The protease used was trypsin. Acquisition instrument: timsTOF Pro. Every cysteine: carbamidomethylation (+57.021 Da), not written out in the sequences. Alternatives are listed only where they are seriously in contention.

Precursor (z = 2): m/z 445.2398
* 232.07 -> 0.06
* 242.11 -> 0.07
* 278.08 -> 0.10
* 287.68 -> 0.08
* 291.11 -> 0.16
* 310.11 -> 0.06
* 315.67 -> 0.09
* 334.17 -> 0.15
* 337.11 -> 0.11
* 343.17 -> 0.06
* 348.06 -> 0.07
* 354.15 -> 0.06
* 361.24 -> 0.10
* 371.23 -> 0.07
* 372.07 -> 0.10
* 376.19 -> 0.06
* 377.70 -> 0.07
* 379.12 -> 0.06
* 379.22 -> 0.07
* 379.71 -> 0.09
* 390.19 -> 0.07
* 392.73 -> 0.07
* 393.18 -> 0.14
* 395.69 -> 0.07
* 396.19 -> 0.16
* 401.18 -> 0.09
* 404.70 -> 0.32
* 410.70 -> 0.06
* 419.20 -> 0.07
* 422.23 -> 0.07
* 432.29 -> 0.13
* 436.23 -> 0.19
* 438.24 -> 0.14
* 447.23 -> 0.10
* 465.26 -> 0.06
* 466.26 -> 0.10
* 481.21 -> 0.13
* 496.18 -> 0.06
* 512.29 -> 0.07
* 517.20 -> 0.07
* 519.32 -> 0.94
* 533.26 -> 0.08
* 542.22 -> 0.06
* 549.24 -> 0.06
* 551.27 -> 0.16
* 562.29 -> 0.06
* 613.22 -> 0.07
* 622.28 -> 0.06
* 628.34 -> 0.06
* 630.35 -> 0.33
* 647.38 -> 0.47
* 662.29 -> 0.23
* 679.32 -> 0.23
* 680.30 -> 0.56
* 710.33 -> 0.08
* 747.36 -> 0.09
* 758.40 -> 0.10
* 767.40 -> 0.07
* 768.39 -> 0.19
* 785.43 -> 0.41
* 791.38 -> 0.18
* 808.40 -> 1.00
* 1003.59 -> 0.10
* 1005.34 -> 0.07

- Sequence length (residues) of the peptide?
  Residue count: 8.

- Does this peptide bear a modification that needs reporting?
  Nope.

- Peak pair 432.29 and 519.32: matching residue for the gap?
  They sit 87.03 apart, and that matches serine (S) (residue mass 87.03).

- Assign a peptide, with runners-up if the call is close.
  NQQSATLK
Assignment confidence: good, 95%

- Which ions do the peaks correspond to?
  y6-17(2+) (315.67) | y3 (361.24) | y7-18(2+) (379.22) | y4 (432.29) | prec-18(2+) (436.23) | y5 (519.32) | y6-17 (630.35) | y6 (647.38) | y7-17 (758.40)

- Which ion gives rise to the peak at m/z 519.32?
  At m/z 519.32: y5, corresponding to the last 5 residues (SATLK), charge 1+.

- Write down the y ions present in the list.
  y3, y4, y5 and y6.